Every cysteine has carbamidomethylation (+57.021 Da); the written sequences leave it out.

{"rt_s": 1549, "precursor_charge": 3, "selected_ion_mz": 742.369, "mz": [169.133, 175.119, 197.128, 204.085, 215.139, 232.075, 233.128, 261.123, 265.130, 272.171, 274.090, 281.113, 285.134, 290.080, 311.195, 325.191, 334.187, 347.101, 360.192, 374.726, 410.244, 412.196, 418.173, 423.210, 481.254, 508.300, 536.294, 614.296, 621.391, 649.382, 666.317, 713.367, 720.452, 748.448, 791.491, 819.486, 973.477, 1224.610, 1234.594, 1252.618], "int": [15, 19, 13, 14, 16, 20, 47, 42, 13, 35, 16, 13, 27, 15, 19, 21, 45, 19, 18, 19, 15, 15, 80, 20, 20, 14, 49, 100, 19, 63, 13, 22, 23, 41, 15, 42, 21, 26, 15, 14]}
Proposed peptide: ERHIIVACEGSPYVPVHFD (near certain)
Share of listed intensity explained: 83%
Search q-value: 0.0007
Source protein: Ribonuclease pancreatic (RNASE1, P07998)
Position in protein: 131-149
Species: Homo sapiens
Stretches of unproven order: E1-H3, C8-S11, P12-Y13, P15-V16, F18-D19
Explained peaks:
| m/z | ion |
|---|---|
| 169.133 | internal VP-CO |
| 197.128 | internal VP |
| 232.075 | internal AC |
| 233.128 | internal PY-CO |
| 261.123 | internal PY |
| 281.113 | y2 |
| 285.134 | internal HF |
| 290.080 | internal CE |
| 325.191 | b5++ |
| 334.187 | internal PVH |
| 347.101 | internal CEG |
| 360.192 | internal PYV |
| 374.726 | b6++ |
| 410.244 | b7++ |
| 418.173 | y3 |
| 423.210 | b3 |
| 481.254 | b8-H2O++ |
| 508.300 | a4 |
| 536.294 | b4 |
| 614.296 | y5 |
| 649.382 | b5 |
| 713.367 | y6 |
| 720.452 | a6 |
| 748.448 | b6 |
| 791.491 | a7 |
| 819.486 | b7 |
| 973.477 | y8 |
| 1224.610 | a11 |
| 1234.594 | b11-H2O |
| 1252.618 | b11 |

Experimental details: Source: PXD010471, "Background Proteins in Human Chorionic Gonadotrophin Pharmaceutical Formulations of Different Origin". Source organism: Homo sapiens. For digestion, trypsin was used. Instrument used: Q Exactive. Fragmentation used: HCD.